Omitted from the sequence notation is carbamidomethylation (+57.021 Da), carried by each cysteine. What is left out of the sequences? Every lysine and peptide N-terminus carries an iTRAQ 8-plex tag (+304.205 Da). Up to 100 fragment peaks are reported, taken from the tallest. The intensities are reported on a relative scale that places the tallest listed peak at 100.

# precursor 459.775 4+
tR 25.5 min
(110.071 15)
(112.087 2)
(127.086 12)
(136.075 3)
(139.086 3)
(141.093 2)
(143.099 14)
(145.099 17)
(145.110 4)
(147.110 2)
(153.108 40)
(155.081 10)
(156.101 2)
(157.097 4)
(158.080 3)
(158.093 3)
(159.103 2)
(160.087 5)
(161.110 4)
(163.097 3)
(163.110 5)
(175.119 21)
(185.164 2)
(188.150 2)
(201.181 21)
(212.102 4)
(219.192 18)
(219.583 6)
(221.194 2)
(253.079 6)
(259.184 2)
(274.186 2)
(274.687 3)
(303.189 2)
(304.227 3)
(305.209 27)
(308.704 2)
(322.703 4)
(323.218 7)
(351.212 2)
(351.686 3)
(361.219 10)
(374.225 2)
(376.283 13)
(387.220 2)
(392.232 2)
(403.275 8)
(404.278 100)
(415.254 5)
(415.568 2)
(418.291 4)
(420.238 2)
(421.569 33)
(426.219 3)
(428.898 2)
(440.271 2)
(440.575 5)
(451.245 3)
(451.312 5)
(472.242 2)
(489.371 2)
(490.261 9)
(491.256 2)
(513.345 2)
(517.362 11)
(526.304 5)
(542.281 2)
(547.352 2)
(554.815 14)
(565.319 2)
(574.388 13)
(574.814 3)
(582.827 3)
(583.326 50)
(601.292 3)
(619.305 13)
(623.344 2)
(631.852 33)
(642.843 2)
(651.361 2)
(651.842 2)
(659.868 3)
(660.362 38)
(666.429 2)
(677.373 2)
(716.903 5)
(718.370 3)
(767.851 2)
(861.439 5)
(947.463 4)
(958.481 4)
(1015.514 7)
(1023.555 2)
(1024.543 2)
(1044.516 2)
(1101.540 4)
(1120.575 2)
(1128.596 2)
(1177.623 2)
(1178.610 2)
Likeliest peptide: VIGPGGKEESVR (99%)
Chemical formula: C66[13C]14H138N22[15N]2O24
Monoisotopic mass: 1835.0726 Da
Intensity explained: 58%
Backbone bonds with an ion: 11 of 11
From protein: Putative filamin-A isoform X3 (C7M84_021887, A0A423U897)
Location: 372-383
Taxon: Penaeus vannamei
Neutral mass: 1835.071 Da
Residues the ladder does not order: none
Fragment assignments: 404.278 (b1+), 583.326 (y8++), 660.362 (y10++), 421.569 (y9+++), 631.852 (y9++), 305.209 (tag ion), 175.119 (y1+), 554.815 (y7++), 619.305 (y5+), 574.388 (b3+), 376.283 (a1+), 127.086 (int(GP-CO)), 517.362 (b2+), 361.219 (y3+), 155.081 (int(GP)), 490.261 (y4+), 440.575 (y10+++), 716.903 (y11++), 526.304 (y6++), 212.102 (int(GPG)), 601.292 (y5-H2O+), 574.814 (y8-NH3++), 158.093 (y1-NH3+), 112.087 (immonium R-NH3), 547.352 (int(GGK)), 274.186 (y2+), 489.371 (a2+), 651.361 (y10-H2O++), 623.344 (y9-NH3++)

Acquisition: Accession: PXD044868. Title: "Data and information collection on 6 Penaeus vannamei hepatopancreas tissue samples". The sample under study is from Penaeus vannamei. Experimental condition: material: hepatopancreas; treatment: white spot syndrome virus infection; time: 12 h post infection. Proteins were subjected to digestion with trypsin. The instrument used was Q Exactive HF.